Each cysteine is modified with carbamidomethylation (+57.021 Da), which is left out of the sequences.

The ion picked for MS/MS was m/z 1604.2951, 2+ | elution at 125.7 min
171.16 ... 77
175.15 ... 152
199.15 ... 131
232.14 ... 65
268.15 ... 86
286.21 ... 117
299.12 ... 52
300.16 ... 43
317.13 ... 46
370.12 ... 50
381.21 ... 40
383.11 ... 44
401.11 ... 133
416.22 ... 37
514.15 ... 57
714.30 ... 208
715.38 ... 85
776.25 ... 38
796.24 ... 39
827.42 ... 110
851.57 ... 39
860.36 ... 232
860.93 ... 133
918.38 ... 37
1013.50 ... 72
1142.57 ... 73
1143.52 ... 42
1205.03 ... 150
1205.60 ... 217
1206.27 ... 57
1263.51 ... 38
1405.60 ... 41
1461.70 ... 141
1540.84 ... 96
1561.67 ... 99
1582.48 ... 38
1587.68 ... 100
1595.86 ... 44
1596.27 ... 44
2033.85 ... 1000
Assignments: 175.15 y1+ +R, 317.13 y3+ +AA, 416.22 y4+ +V, 714.30 y7+ +PSN, 827.42 y8+ +L, 1013.50 y10+ +SV, 1142.57 y11+ +E, 1461.70 y13+ +YR, 860.36 y15++ +EE, 918.38 y16++ +D, 2033.85 y18+ +AQ, 1205.03 y21++ +IFD, 1405.60 y25++, 199.15 b2+ +VV, 286.21 b3+ +S, 299.12 y3-H2O+, 851.57 y15-H2O++, 268.15 b3-H2O+, 381.21 b4-H2O+, 171.16 a2+, 1596.27 precursor-NH3++, 715.38 y7+ isotope, 1143.52 y11+ isotope
Possible sequences:
1) VVSLPSTDIFDAQDEEYRESVLPSNVAAR (99%)
PTMs: none
Matched intensity: 70%
Bond coverage: 15 of 28
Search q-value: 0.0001
Taxon: Escherichia coli
Precursor neutral mass: 3206.576 Da
Order not fixed by the main ion series: P5-D8, I9-D11, A12-Q13, Y17-R18, S20-V21, P23-N25

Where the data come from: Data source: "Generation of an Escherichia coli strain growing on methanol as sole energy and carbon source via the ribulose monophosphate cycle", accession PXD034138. Organism(s): Escherichia coli. Sample conditions: material: cells. Protein digestion was performed with trypsin. Instrument = Orbitrap Fusion Lumos. Fragment masses are of low resolution, good to about 0.5 m/z.